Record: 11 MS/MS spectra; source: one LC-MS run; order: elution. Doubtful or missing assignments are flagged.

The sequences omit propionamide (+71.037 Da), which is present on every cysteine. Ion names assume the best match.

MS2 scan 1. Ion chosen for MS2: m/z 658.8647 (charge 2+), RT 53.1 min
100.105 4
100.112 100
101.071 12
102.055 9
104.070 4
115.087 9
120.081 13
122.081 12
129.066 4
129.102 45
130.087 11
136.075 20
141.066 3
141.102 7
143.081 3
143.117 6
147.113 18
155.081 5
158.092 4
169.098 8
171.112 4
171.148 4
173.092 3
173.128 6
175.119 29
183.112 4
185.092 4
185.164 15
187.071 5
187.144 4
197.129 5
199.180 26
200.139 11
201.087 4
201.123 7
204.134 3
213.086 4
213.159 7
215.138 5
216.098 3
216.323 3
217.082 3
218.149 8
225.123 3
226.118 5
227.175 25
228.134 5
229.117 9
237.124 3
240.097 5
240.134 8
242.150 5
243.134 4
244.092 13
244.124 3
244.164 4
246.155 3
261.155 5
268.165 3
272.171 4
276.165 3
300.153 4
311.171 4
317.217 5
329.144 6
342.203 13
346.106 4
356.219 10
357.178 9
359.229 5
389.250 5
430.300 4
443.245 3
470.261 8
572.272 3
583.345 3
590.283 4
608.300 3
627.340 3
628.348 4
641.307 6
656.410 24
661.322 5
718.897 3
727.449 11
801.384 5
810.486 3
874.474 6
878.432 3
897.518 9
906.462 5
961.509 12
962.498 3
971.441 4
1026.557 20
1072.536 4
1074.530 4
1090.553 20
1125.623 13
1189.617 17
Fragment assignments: -
Candidates, best first: unidentified

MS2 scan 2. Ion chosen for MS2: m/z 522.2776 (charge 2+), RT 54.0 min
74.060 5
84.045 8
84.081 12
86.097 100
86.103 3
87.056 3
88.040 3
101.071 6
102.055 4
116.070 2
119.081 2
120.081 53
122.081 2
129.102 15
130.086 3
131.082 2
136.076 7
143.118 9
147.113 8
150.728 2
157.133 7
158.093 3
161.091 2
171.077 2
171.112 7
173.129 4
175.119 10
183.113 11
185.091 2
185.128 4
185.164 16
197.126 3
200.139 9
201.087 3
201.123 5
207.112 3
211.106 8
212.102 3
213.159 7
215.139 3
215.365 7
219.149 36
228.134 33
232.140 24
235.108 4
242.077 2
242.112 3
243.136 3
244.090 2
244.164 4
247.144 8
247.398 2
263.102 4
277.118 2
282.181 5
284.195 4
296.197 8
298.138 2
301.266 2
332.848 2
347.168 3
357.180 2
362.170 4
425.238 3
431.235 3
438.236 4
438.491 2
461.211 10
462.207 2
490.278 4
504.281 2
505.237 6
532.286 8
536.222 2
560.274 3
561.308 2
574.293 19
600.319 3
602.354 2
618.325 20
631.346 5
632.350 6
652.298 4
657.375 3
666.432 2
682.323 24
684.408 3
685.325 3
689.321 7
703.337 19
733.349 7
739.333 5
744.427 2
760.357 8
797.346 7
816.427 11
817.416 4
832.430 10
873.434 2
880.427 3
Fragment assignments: [(175.12, "y1 +R"), (232.14, "y2 +G"), (347.17, "y3 +N[Deamidated]"), (461.21, "y4 +N"), (560.27, "y5 +V"), (689.32, "y6 +E"), (760.36, "y7 +A"), (873.43, "y8 +L"), (171.11, "b2 +GL"), (284.20, "b3 +L"), (158.09, "y1-NH3"), (143.12, "a2"), (84.05, "imm. E-H2O"), (86.10, "imm. L/I"), (87.06, "imm. N"), (102.06, "imm. E")]
Candidates, best first:
#1 GLLAEVNN[Deamidated]GR (95%)
Elemental formula: C43H74N14O16
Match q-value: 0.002
Residues the ladder does not order: G1-L2

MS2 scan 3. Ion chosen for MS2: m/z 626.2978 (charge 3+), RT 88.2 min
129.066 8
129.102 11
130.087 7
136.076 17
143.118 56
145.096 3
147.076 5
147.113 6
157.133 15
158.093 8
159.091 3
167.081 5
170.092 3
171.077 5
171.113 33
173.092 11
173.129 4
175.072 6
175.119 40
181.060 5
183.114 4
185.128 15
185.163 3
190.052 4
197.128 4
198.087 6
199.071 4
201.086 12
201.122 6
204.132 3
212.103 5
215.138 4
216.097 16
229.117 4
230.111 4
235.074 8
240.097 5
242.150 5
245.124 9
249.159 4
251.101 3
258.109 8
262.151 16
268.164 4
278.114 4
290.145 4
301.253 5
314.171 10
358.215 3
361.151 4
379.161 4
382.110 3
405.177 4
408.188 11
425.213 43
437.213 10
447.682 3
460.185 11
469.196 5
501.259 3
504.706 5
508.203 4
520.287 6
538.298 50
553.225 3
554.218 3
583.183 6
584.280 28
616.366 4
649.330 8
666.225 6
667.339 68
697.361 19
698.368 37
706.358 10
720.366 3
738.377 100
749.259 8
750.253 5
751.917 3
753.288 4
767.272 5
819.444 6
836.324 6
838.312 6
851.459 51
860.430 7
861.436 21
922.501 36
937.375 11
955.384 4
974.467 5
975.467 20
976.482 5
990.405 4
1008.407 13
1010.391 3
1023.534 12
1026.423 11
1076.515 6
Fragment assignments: [(175.12, "y1 +R"), (262.15, "y2 +S"), (425.21, "y3 +Y"), (538.30, "y4 +L"), (667.34, "y5 +E"), (738.38, "y6 +A"), (851.46, "y7 +I"), (922.50, "y8 +A"), (171.11, "b2 +AV"), (242.15, "b3 +A"), (405.18, "b4 +M[Dioxidation]"), (753.29, "b7 +M[Oxidation]SN"), (955.38, "b9 +TT"), (1026.42, "b10 +A"), (158.09, "y1-NH3"), (245.12, "y2-NH3"), (408.19, "y3-NH3"), (520.29, "y4-H2O"), (649.33, "y5-H2O"), (720.37, "y6-H2O"), (836.32, "b8-H2O"), (937.38, "b9-H2O"), (1008.41, "b10-H2O"), (143.12, "a2"), (145.10, "internal TA-CO"), (157.13, "internal AI-CO"), (173.09, "internal TA"), (185.13, "internal AI"), (198.09, "internal NT-H2O"), (201.09, "internal AE"), (216.10, "internal NT"), (235.07, "internal AM[Dioxidation]"), (251.10, "internal YS"), (314.17, "internal IAE"), (382.11, "internal AM[Dioxidation]M[Oxidation]"), (136.08, "imm. Y")]
Candidates, best first:
#1 AVAM[Dioxidation]M[Oxidation]SNTTAIAELYSR (90%)
Elemental formula: C77H129N21O29S2
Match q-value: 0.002
Protein: Tubulin/FtsZ 2-layer sandwich domain-containing protein (PANT1444_LOCUS2142, A0A7S0HDG0)
Residues the ladder does not order: A1-V2, M5-N7

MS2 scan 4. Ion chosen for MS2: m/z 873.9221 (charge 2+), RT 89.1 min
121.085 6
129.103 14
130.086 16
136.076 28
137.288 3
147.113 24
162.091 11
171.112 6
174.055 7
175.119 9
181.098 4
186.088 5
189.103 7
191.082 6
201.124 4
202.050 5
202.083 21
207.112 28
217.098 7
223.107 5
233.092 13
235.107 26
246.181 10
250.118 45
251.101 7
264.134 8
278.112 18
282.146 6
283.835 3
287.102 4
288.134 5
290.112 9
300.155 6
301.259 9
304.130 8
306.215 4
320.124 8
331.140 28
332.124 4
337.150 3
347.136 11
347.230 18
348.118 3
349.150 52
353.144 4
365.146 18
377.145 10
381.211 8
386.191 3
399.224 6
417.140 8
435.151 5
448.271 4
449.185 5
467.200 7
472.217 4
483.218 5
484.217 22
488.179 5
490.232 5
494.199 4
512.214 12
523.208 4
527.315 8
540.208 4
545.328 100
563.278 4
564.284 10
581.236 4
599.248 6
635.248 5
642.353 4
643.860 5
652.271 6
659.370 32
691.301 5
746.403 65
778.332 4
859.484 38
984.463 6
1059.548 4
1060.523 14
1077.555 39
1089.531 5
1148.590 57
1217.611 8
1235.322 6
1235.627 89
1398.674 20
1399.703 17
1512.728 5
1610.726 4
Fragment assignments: [(147.11, "y1 +K"), (246.18, "y2 +V"), (347.23, "y3 +T"), (448.27, "y4 +T"), (545.33, "y5 +P"), (659.37, "y6 +N"), (746.40, "y7 +S"), (859.48, "y8 +L"), (1077.56, "y9 +W[Dioxidation]"), (1148.59, "y10 +A"), (1235.63, "y11 +S"), (1398.67, "y12 +Y"), (1512.73, "y13 +N"), (235.11, "b2 +FS"), (349.15, "b3 +N"), (512.21, "b4 +Y"), (599.25, "b5 +S"), (129.10, "y1-H2O"), (130.09, "y1-NH3"), (527.32, "y5-H2O"), (642.35, "y6-NH3"), (1059.55, "y9-H2O"), (1060.52, "y9-NH3"), (1217.61, "y11-H2O"), (217.10, "b2-H2O"), (331.14, "b3-H2O"), (332.12, "b3-NH3"), (494.20, "b4-H2O"), (581.24, "b5-H2O"), (652.27, "b6-H2O"), (207.11, "a2"), (484.22, "a4"), (201.12, "internal LS"), (202.08, "internal SN"), (223.11, "internal YS-CO"), (233.09, "internal YS-H2O"), (250.12, "internal NY-CO"), (251.10, "internal YS"), (278.11, "internal NY"), (282.15, "internal PTT-H2O"), (290.11, "internal AW[Dioxidation]"), (300.16, "internal PTT"), (347.14, "internal SNY-H2O"), (365.15, "internal SNY"), (377.15, "internal SAW[Dioxidation]"), (399.22, "internal PTTV"), (490.23, "internal SAW[Dioxidation]L"), (540.21, "internal YSAW[Dioxidation]"), (136.08, "imm. Y")]
Candidates, best first:
#1 FSNYSAW[Dioxidation]LSNPTTVK (90%)
Elemental formula: C79H115N19O26
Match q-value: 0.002
Residues the ladder does not order: F1-S2

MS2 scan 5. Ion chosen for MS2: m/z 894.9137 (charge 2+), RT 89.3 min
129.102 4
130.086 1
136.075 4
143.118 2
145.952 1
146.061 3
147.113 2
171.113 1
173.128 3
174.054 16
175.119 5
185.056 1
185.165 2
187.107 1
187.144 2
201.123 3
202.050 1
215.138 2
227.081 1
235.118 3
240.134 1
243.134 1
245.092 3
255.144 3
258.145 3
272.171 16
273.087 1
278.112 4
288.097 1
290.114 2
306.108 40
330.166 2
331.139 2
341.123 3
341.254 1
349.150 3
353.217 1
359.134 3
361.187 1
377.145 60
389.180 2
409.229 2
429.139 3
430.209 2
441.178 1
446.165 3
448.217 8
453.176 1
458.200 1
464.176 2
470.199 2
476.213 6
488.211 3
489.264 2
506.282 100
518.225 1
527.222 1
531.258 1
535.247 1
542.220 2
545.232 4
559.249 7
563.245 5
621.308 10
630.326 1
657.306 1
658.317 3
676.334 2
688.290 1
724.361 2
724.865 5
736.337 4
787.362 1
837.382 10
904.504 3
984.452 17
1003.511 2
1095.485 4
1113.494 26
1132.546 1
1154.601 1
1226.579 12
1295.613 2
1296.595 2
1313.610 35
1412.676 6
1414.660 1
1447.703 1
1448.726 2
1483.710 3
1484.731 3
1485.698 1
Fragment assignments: [(175.12, "y1 +R"), (272.17, "y2 +P"), (409.23, "y3 +H"), (506.28, "y4 +P"), (621.31, "y5 +D"), (736.34, "y6 +D"), (837.38, "y7 +T"), (984.45, "y8 +F"), (1113.49, "y9 +E"), (1226.58, "y10 +I"), (1313.61, "y11 +S"), (657.31, "y11^2"), (1412.68, "y12 +V"), (1483.71, "y13 +A"), (306.11, "b2 +SW[Dioxidation]"), (377.15, "b3 +A"), (476.21, "b4 +V"), (563.25, "b5 +S"), (676.33, "b6 +I"), (255.14, "y2-NH3"), (1095.49, "y9-H2O"), (288.10, "b2-H2O"), (359.13, "b3-H2O"), (458.20, "b4-H2O"), (545.23, "b5-H2O"), (658.32, "b6-H2O"), (787.36, "b7-H2O"), (278.11, "a2"), (349.15, "a3"), (448.22, "a4"), (535.25, "a5"), (143.12, "internal AV-CO"), (171.11, "internal AV"), (173.13, "internal SI-CO"), (187.11, "internal VS"), (201.12, "internal SI"), (215.14, "internal IE-CO"), (235.12, "internal PH"), (240.13, "internal AVS-H2O"), (243.13, "internal IE"), (258.15, "internal AVS"), (290.11, "internal W[Dioxidation]A"), (330.17, "internal SIE"), (389.18, "internal W[Dioxidation]AV")]
Candidates, best first:
#1 SW[Dioxidation]AVSIEFTDDPHPR (90%)
Elemental formula: C79H113N21O27
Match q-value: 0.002
Residues the ladder does not order: S1-W2

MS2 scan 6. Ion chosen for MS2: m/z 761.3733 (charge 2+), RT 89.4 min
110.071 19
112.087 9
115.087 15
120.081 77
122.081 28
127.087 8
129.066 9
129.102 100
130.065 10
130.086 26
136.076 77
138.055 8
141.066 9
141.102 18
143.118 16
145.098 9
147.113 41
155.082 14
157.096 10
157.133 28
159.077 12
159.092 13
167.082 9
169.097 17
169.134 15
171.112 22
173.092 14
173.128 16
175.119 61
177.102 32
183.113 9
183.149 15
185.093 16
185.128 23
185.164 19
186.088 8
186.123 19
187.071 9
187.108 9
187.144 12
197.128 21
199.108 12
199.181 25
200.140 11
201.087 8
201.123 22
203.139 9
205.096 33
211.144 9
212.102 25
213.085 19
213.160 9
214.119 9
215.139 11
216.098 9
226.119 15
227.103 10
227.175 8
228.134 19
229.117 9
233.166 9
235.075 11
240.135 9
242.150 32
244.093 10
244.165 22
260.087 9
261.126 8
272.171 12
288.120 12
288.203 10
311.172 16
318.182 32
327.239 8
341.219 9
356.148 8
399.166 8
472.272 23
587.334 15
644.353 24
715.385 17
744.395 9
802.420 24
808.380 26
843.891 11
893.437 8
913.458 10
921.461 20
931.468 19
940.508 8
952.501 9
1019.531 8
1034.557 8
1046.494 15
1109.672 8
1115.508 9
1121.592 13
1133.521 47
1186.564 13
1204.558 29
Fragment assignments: [(175.12, "y1 +R"), (288.20, "y2 +L"), (587.33, "y4 +PW[Oxidation]"), (644.35, "y5 +G"), (715.39, "y6 +A"), (802.42, "y7 +S"), (931.47, "y8 +E"), (1046.49, "y9 +D"), (1133.52, "y10 +S"), (1204.56, "y11 +A"), (205.10, "b2 +GF"), (318.18, "b3 +L"), (913.46, "y8-H2O"), (1115.51, "y10-H2O"), (1186.56, "y11-H2O"), (177.10, "a2"), (216.10, "internal SAG"), (226.12, "internal AGP"), (288.12, "internal ESA"), (112.09, "imm. R-NH3"), (120.08, "imm. F"), (159.09, "imm. W")]
Candidates, best first:
#1 GFLASDESAGPW[Oxidation]LR (60%)
#2 GFLASDESAGP[Oxidation]WLR (15%)

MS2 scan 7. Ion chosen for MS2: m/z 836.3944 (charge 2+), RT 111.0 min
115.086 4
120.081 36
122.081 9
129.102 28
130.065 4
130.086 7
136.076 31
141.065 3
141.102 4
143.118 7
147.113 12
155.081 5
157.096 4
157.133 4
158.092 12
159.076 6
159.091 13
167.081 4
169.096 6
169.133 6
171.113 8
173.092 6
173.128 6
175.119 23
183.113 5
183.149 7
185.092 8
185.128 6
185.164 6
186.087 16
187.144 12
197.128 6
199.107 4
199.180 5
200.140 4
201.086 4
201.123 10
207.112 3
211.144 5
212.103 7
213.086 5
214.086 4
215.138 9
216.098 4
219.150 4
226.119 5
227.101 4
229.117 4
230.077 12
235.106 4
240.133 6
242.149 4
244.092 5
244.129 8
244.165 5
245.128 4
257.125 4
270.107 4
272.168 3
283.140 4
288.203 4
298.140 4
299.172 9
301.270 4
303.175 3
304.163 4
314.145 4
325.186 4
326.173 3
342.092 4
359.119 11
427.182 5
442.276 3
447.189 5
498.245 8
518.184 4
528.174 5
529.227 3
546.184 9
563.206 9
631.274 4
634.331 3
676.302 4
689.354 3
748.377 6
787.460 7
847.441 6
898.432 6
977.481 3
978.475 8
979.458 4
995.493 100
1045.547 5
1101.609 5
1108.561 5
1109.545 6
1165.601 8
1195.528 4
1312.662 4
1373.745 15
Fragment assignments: [(175.12, "y1 +R"), (898.43, "y8"), (995.49, "y9 +P"), (498.25, "y9^2"), (1108.56, "y10 +I"), (1165.60, "y11 +G"), (1312.66, "y12 +F"), (230.08, "b2 +DN"), (359.12, "b3 +E"), (563.21, "b5 +FG"), (676.30, "b6 +I"), (158.09, "y1-NH3"), (245.13, "y2-NH3"), (977.48, "y9-H2O"), (978.48, "y9-NH3"), (342.09, "b3-NH3"), (546.18, "b5-NH3"), (120.08, "imm. F"), (136.08, "imm. Y")]
Candidates, best first:
#1 DNEFGIPPSFYAASR picked at isotope +1 (99%)
Elemental formula: C76H107N19O24
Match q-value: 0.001
Protein: Uncharacterized protein (PANT1444_LOCUS2312, A0A7S0E0D3)
Residues the ladder does not order: D1-N2, P8-S14

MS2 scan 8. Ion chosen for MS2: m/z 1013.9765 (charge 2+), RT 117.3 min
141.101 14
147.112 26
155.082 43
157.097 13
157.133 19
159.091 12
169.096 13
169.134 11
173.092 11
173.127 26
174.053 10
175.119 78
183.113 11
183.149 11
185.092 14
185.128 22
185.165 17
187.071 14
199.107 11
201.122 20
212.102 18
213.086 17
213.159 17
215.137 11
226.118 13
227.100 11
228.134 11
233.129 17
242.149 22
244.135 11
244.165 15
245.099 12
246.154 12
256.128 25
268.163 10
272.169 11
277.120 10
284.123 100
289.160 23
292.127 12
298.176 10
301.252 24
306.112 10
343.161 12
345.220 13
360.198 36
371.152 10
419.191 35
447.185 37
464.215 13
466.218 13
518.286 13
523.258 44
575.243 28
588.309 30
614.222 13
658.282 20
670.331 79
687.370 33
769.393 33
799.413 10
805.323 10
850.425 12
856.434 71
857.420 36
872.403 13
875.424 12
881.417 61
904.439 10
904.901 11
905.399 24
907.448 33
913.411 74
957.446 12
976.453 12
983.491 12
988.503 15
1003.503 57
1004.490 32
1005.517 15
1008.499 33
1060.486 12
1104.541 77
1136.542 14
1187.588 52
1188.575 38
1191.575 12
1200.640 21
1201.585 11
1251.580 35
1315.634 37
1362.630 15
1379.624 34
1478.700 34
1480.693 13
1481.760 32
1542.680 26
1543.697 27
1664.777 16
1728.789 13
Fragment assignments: [(175.12, "y1 +R"), (289.16, "y2 +N"), (360.20, "y3 +A"), (523.26, "y4 +Y"), (670.33, "y5 +F"), (769.39, "y6 +V"), (856.43, "y7 +S"), (1003.50, "y8 +F"), (1104.54, "y9 +T"), (1251.58, "y10 +M[Oxidation]"), (1379.62, "y11 +Q"), (1542.68, "y12 +Y"), (1728.79, "y14 +GE"), (913.41, "y15^2 +P"), (201.12, "b2 +LS"), (298.18, "b3 +P"), (1315.63, "y11-CH4SO"), (1362.63, "y11-NH3"), (1478.70, "y12-CH4SO"), (881.42, "y15-CH4SO^2"), (904.90, "y15-NH3^2"), (183.11, "b2-H2O"), (173.13, "a2"), (284.12, "internal PGE"), (371.15, "internal SPGE"), (447.19, "internal PGEY"), (575.24, "internal PGEYQ"), (905.40, "y15-NH3^2 isotope")]
Candidates, best first:
#1 LSPGEYQM[Oxidation]TFSVFYANR picked at isotope +1 (99%)
Elemental formula: C92H132N22O28S
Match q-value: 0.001
Residues the ladder does not order: L1-S2, G4-E5

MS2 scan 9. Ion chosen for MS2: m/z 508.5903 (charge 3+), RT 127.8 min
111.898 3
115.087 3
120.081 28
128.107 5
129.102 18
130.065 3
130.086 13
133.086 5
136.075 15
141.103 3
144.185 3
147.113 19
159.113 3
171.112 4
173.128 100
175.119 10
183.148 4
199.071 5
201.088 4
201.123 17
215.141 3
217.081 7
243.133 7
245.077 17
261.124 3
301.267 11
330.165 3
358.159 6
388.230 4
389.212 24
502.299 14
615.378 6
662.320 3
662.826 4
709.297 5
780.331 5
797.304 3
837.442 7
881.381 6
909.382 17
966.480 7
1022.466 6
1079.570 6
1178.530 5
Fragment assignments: [(147.11, "y1 +K"), (389.21, "y4 +GGQ"), (502.30, "y5 +L"), (615.38, "y6 +L"), (966.48, "y9 +E[Cation:Na]AE"), (1079.57, "y10 +I"), (662.32, "y12^2 +DE"), (201.12, "b2 +SL"), (709.30, "b6"), (780.33, "b7 +A"), (909.38, "b8 +E"), (1022.47, "b9 +L"), (129.10, "y1-H2O"), (130.09, "y1-NH3"), (173.13, "a2"), (881.38, "a8"), (171.11, "internal LG"), (201.09, "internal AE"), (217.08, "internal DE-CO"), (243.13, "internal EI"), (245.08, "internal DE"), (358.16, "internal LDE"), (662.83, "y12^2 isotope")]
Candidates, best first:
#1 SLDEIEAELLGGQK with a sodium ion in place of a proton (+21.982 Da) (unlocalised) (90%)

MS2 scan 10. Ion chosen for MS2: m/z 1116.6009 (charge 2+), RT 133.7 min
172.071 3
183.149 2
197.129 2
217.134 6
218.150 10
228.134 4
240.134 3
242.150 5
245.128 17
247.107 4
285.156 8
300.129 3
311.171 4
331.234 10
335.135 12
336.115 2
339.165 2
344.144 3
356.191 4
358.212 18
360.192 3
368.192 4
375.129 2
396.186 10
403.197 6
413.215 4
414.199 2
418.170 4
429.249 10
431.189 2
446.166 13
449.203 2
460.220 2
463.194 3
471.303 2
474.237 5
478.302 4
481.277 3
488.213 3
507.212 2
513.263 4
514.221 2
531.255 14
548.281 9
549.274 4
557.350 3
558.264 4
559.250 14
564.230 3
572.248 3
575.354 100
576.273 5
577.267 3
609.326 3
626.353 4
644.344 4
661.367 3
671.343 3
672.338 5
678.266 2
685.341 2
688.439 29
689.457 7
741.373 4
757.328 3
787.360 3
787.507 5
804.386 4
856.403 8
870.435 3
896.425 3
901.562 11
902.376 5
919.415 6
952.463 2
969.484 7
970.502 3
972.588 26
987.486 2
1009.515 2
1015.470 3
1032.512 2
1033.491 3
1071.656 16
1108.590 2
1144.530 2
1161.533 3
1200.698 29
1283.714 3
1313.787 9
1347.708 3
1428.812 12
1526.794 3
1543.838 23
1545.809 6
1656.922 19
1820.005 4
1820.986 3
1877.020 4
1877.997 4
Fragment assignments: [(218.15, "y2 +AK"), (331.23, "y3 +I"), (478.30, "y4 +F"), (575.35, "y5 +P"), (688.44, "y6 +L"), (787.51, "y7 +V"), (972.59, "y9 +AN"), (1071.66, "y10 +V"), (1200.70, "y11 +E"), (1313.79, "y12 +I"), (1428.81, "y13 +D"), (1543.84, "y14 +D"), (1656.92, "y15 +L"), (1877.02, "y17 +GY"), (242.15, "b3 +AGI"), (356.19, "b4 +N"), (413.22, "b5 +G"), (576.27, "b6 +Y"), (804.39, "b8 +LD"), (919.42, "b9 +D"), (1161.53, "b11 +IE"), (339.17, "b4-NH3"), (396.19, "b5-NH3"), (558.26, "b6-H2O"), (559.25, "b6-NH3"), (672.34, "b7-NH3"), (787.36, "b8-NH3"), (1015.47, "b10-NH3"), (548.28, "a6"), (172.07, "internal NG"), (217.13, "internal PF-CO"), (228.13, "internal IN"), (245.13, "internal PF"), (285.16, "internal GIN"), (335.14, "internal NGY"), (344.14, "internal LDD"), (358.21, "internal LPF"), (414.20, "internal EVAN"), (429.25, "internal PFIA"), (449.20, "internal GYLD"), (507.21, "internal YLDD")]
Candidates, best first:
#1 AGINGYLDDIEVANVLPFIAK (99%)
Elemental formula: C103H162N24O31
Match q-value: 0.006
Residues the ladder does not order: A1-I3, A13-N14, A20-K21

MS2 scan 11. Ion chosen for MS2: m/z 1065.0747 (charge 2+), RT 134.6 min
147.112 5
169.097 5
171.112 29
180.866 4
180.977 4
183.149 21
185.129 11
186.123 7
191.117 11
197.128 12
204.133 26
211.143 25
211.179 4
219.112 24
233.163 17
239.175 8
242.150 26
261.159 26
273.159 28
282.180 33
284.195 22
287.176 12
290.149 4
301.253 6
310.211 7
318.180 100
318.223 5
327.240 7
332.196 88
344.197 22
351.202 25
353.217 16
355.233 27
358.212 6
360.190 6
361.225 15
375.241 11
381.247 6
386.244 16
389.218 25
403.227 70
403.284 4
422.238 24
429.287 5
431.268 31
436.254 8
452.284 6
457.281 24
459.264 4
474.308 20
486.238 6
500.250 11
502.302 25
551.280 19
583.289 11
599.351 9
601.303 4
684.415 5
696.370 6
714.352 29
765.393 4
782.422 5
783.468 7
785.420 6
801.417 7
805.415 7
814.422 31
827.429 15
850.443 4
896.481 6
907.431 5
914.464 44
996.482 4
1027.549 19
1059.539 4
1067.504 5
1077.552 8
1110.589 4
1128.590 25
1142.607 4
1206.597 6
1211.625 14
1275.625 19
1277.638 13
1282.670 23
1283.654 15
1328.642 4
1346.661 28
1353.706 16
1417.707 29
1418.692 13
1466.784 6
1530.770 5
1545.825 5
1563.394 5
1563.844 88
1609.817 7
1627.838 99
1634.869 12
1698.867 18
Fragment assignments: [(147.11, "y1 +K"), (204.13, "y2 +G"), (351.20, "y3 +F"), (551.28, "y5 +E[Methyl]G"), (714.35, "y6 +Y"), (827.43, "y7 +L"), (914.46, "y8 +S"), (1027.55, "y9 +L"), (1128.59, "y10 +T"), (1275.63, "y11 +M[Oxidation]"), (1346.66, "y12 +A"), (1417.71, "y13 +A"), (1530.77, "y14 +L"), (1627.84, "y15 +P"), (814.42, "y15^2"), (1698.87, "y16 +A"), (171.11, "b2 +VA"), (318.18, "b3 +F"), (431.27, "b4 +L"), (502.30, "b5 +A"), (599.35, "b6 +P"), (783.47, "b8 +LA"), (186.12, "y2-H2O"), (1110.59, "y10-H2O"), (1211.63, "y11-CH4SO"), (1282.67, "y12-CH4SO"), (1328.64, "y12-H2O"), (1353.71, "y13-CH4SO"), (1466.78, "y14-CH4SO"), (1563.84, "y15-CH4SO"), (1609.82, "y15-H2O"), (782.42, "y15-CH4SO^2"), (805.42, "y15-H2O^2"), (1634.87, "y16-CH4SO"), (474.31, "a5"), (282.18, "internal LAP"), (332.20, "internal AFL"), (353.22, "internal APLA"), (500.25, "internal PLAAM[Oxidation]"), (601.30, "internal PLAAM[Oxidation]T")]
Candidates, best first:
#1 VAFLAPLAAM[Oxidation]TLSLYE[Methyl]GFGK (30%)

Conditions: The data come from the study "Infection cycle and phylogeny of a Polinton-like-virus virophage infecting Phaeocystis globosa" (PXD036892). Sample conditions: method: Q Exactive HF. Cleaved with trypsin. Tandem mass spectra were obtained by HCD.